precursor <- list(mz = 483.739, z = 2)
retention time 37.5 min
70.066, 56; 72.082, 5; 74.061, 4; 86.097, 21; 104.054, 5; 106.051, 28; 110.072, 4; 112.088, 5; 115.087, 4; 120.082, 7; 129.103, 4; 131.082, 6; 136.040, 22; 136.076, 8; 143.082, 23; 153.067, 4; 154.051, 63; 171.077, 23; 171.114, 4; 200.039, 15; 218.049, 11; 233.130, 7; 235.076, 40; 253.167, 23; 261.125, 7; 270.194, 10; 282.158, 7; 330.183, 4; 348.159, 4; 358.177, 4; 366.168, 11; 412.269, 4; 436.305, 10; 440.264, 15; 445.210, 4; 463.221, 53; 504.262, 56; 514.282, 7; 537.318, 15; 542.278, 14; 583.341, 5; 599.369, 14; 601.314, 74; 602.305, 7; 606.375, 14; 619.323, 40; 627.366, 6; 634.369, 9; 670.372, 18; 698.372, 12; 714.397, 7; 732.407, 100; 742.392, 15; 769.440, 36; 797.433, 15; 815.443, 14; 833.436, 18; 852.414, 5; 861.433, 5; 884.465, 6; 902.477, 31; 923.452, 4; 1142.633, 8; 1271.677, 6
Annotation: 106.051 -> y1 +S, 366.168 -> y3 +PY, 463.221 -> y4 +P, 619.323 -> y5 +R, 732.407 -> y6 +I, 235.076 -> b2 +SM(+15.99), 348.159 -> b3 +I, 504.262 -> b4 +R, 601.314 -> b5 +P, 698.372 -> b6 +P, 861.433 -> b7 +Y, 445.210 -> y4-H2O, 714.397 -> y6-H2O, 815.443 -> y7-CH4SO, 171.077 -> b2-CH4SO, 440.264 -> b4-CH4SO, 537.318 -> b5-CH4SO, 634.369 -> b6-CH4SO, 797.433 -> b7-CH4SO, 670.372 -> a6, 833.436 -> a7, 233.130 -> int PY-CO, 261.125 -> int PY, 270.194 -> int IR, 358.177 -> int PPY, 514.282 -> int M(+15.99)IRP, 70.066 -> immonium P, 86.097 -> immonium L/I, 104.054 -> immonium M, 112.088 -> immonium R-NH3, 136.076 -> immonium Y
Peptide: SM(+15.99)IRPPYS
Confidence in the match: very high, 99%
Elemental formula: C42H67N11O13S | Calculated monoisotopic mass: 965.4641 Da | Bonds covered: 6 of 7 | Order taken from the database: S1-M2

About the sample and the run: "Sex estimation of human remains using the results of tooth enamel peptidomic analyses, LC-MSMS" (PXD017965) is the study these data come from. Organism of origin: Homo sapiens. The sample: material: tooth enamel (archaeological remains). Protease digestion: not performed. Run on Q Exactive.